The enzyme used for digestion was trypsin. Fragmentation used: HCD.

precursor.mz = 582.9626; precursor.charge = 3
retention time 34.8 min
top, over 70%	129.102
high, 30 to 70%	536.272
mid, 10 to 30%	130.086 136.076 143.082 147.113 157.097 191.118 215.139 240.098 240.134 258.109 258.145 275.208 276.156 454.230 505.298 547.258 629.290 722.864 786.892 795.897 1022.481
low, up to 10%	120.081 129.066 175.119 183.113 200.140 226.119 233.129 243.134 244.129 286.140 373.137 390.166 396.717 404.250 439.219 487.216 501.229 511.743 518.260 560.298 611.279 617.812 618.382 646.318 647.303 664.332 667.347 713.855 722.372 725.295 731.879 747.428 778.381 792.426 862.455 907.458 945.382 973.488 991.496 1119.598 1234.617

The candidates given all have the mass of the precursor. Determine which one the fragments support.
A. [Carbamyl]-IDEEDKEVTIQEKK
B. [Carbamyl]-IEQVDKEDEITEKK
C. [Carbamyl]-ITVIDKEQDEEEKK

The answer is B, [Carbamyl]-IEQVDKEDEITEKK.

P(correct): 0.99
Matched peaks: 129.102 (a1) | 130.086 (y1-NH3) | 147.113 (y1) | 157.097 (b1) | 215.139 (int IT) | 243.134 (int EI) | 244.129 (int DK) | 258.145 (a2) | 275.208 (y2) | 286.140 (b2) | 404.250 (y3) | 505.298 (y4) | 560.298 (y9^2) | 617.812 (y10^2) | 618.382 (y5) | 667.347 (y11^2) | 722.372 (y12-H2O^2) | 722.864 (y12-NH3^2) | 747.428 (y6) | 786.892 (y13-H2O^2) | 795.897 (y13^2) | 862.455 (y7) | 973.488 (y8-H2O) | 991.496 (y8) | 1119.598 (y9) | 1234.617 (y10)
Probably co-isolated: AADDKQPYEK/2 at m/z 582.78, with 143.082 (b2) | 258.109 (b3) | 276.156 (y2) | 373.137 (b4) | 439.219 (y3) | 501.229 (b5) | 536.272 (y4) | 629.290 (b6) | 664.332 (y5) | 792.426 (y6) | 907.458 (y7) | 1022.481 (y8)